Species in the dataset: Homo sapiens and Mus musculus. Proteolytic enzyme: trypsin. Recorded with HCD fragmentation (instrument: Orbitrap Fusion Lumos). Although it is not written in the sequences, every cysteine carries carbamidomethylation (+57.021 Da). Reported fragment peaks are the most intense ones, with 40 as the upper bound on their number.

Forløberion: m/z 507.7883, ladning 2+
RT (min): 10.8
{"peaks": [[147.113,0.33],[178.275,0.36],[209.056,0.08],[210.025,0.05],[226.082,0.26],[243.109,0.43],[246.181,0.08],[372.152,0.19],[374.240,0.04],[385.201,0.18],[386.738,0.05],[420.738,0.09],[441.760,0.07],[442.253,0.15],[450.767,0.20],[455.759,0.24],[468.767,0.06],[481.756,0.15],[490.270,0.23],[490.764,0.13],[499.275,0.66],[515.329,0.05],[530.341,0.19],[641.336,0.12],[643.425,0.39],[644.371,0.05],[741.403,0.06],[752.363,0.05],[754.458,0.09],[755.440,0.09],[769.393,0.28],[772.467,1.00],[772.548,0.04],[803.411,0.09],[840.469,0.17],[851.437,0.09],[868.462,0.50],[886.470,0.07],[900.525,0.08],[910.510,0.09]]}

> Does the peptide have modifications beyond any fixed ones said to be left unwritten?
No modification to report.

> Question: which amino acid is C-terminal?
Lysine [K].

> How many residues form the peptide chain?
A total of 8 residues.

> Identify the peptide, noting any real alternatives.
NQELRQVK
How sure: 0.99

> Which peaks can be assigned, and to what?
147.113 y1; 226.082 b2-NH3; 243.109 b2; 246.181 y2; 372.152 b3; 374.240 y3; 385.201 b6++; 386.738 y6++; 441.760 y7-H2O++; 442.253 y7-NH3++; 450.767 y7++; 499.275 p-NH3++; 530.341 y4; 641.336 b5; 643.425 y5; 741.403 a6; 752.363 b6-NH3; 754.458 y6-H2O; 755.440 y6-NH3; 769.393 b6; 772.467 y6; 840.469 a7; 851.437 b7-NH3; 868.462 b7; 900.525 y7

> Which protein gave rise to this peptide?
Importin-5 (IPO5, O00410, Homo sapiens), residues 807 to 814 (shared; other genes: 3).